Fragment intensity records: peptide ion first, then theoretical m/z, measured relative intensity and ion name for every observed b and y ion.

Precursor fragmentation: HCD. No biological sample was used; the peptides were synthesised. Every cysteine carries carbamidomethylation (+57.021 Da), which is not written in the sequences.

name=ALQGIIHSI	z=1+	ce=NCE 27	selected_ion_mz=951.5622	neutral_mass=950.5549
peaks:
    [313.187]=7 b3
    [356.193]=100 y3
    [370.208]=32 b4
    [469.277]=40 y4
    [483.293]=56 b5
    [582.361]=6 y5
    [596.377]=31 b6
    [639.382]=21 y6
    [733.436]=78 b7
    [767.441]=10 y7
    [820.468]=55 b8

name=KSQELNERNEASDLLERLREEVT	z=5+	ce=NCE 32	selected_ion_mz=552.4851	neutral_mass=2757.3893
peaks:
    [120.066]=14 y1
    [216.134]=4 b2
    [237.121]=1 b4++
    [344.193]=4 b3
    [410.202]=3 b10+++
    [451.756]=4 y7++
    [462.892]=1 b12+++
    [473.235]=33 b4
    [493.257]=3 b8++
    [501.234]=2 b13+++
    [516.278]=9 y8++
    [550.278]=14 b9++
    [572.820]=38 y9++
    [586.320]=5 b5
    [614.799]=63 b10++
    [629.362]=50 y10++
    [633.320]=1 y5
    [644.004]=6 y16+++
    [650.318]=13 b11++
    [686.875]=43 y11++
    [687.019]=11 y17+++
    [693.834]=2 b12++
    [700.362]=2 b6
    [709.366]=1 b18+++
    [725.033]=53 y18+++
    [730.391]=100 y12++
    [751.348]=13 b13++
    [762.728]=6 y19+++
    [765.910]=7 y13++
    [805.742]=2 y20+++
    [829.405]=1 b7
    [830.431]=2 y14++

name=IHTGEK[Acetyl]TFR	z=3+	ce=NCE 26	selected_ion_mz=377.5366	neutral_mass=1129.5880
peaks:
    [175.119]=19 y1
    [212.121]=4 y3++
    [251.150]=39 b2
    [297.174]=10 y4++
    [322.187]=42 y2
    [352.198]=11 b3
    [354.687]=2 b6++
    [409.219]=5 b4
    [423.235]=100 y3
    [538.262]=14 b5
    [593.341]=12 y4
    [708.367]=4 b6
    [779.405]=2 y6

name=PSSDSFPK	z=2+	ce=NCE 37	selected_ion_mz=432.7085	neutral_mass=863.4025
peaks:
    [147.113]=17 y1
    [185.092]=9 b2
    [244.166]=100 y2
    [272.124]=2 b3
    [387.151]=8 b4
    [391.234]=8 y3
    [474.183]=4 b5
    [478.266]=8 y4
    [680.325]=7 y6
    [767.357]=18 y7

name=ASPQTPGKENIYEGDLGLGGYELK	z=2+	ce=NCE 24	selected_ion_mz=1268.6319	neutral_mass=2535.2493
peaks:
    [485.235]=17 b5
    [666.346]=17 y6
    [949.535]=33 y9
    [1026.518]=50 y19++
    [1077.042]=17 y20++
    [1189.597]=100 y22++
    [1587.729]=17 b15

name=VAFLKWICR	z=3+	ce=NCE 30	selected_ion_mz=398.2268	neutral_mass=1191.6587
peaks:
    [171.113]=15 b2
    [175.119]=7 y1
    [335.150]=11 y2
    [381.708]=31 y5++
    [438.250]=14 y6++
    [448.234]=27 y3
    [511.784]=13 y7++
    [547.302]=18 y8++
    [634.313]=100 y4
    [762.408]=56 y5
    [875.492]=18 y6

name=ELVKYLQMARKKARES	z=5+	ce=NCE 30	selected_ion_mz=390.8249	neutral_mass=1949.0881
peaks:
    [106.050]=9 y1
    [243.134]=2 b2
    [295.666]=2 y5++
    [359.714]=1 y6++
    [391.194]=18 y3
    [402.224]=6 y10+++
    [437.764]=5 y7++
    [439.919]=10 y11+++
    [462.231]=20 y4
    [473.283]=42 y8++
    [494.273]=24 y12+++
    [503.276]=2 b8++
    [536.972]=21 y13+++
    [538.803]=82 y9++
    [569.994]=2 y14+++
    [590.326]=7 y5
    [602.833]=100 y10++
    [633.361]=3 b5
    [659.375]=46 y11++
    [718.421]=4 y6
    [740.906]=19 y12++

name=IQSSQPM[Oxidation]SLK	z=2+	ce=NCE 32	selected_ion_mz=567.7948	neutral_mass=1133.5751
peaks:
    [147.113]=5 y1
    [242.150]=47 b2
    [260.197]=1 y2
    [329.182]=7 b3
    [347.229]=6 y3
    [494.264]=1 y4
    [511.253]=4 y9++
    [591.317]=59 y5
    [719.376]=4 y6
    [806.408]=15 y7
    [893.440]=100 y8
    [1021.498]=6 y9

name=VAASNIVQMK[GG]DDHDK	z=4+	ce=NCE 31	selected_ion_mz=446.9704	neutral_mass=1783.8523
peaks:
    [147.113]=86 y1
    [171.113]=62 b2
    [242.150]=39 b3
    [262.140]=49 y2
    [329.182]=15 b4
    [399.199]=52 y3
    [436.199]=24 y6++
    [443.225]=83 b5
    [501.719]=52 y7++
    [514.226]=39 y4
    [556.309]=80 b6
    [565.748]=33 y8++
    [615.283]=100 y9++
    [629.253]=61 y5
    [671.825]=12 y10++
    [728.846]=11 y11++
    [772.362]=24 y12++
    [871.390]=44 y6
    [1002.431]=66 y7
    [1130.490]=15 y8

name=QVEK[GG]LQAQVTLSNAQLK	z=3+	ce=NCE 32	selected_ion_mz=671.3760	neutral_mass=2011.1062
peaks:
    [147.113]=7 y1
    [228.134]=13 b2
    [260.197]=7 y2
    [300.161]=1 b4++
    [357.177]=4 b3
    [388.255]=10 y3
    [456.251]=4 b7++
    [459.293]=12 y4
    [520.280]=2 b8++
    [573.336]=16 y5
    [599.315]=1 b4
    [660.367]=71 y6
    [712.399]=7 b5
    [773.452]=46 y7
    [840.457]=4 b6
    [874.499]=100 y8
    [911.495]=8 b7
    [973.568]=44 y9
    [1039.553]=2 b8
    [1101.626]=9 y10
    [1138.621]=2 b9
    [1172.663]=10 y11
    [1300.722]=4 y12
    [1413.806]=2 y13